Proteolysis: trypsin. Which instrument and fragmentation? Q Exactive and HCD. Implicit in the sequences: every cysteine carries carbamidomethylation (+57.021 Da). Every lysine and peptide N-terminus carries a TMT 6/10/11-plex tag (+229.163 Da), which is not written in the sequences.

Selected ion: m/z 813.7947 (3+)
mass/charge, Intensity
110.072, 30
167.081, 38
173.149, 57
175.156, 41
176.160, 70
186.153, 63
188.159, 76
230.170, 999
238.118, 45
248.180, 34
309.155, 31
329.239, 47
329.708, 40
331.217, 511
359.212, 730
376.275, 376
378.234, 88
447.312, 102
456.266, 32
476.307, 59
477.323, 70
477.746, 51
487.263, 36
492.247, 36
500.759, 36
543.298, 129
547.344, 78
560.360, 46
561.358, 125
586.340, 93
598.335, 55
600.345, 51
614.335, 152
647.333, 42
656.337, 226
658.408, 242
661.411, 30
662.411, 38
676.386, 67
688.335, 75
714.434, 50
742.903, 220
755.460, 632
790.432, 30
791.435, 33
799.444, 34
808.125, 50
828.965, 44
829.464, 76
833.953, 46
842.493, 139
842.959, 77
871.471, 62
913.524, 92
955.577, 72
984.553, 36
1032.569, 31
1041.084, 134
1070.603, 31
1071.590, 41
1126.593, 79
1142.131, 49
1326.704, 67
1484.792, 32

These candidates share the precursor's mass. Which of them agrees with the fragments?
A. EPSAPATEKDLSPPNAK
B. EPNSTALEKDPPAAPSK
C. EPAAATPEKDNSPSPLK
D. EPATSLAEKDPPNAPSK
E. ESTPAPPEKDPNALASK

Selected: A, EPSAPATEKDLSPPNAK.

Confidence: firm
Fragment matches: 230.17 cleaved tag; 359.21 b1; 755.46 y5; 331.22 a1; 376.28 y1; 658.41 y4; 742.90 b10++; 614.34 b4; 842.49 y6; 1041.08 y16++; 543.30 b3; 561.36 y3; 447.31 y2; 586.34 a4; 913.52 y13++; 378.23 y5++; 842.96 b12++; 955.58 y7; 676.39 b9-H2O++; 871.47 int. PATEKD; 714.43 y9++; 808.13 precursor-NH3+++; 833.95 b12-H2O++; 329.71 y4++; 799.44 b11++; 456.27 b2; 1484.79 b10; 1070.60 y8; 309.16 int. PPN; 790.43 b11-H2O++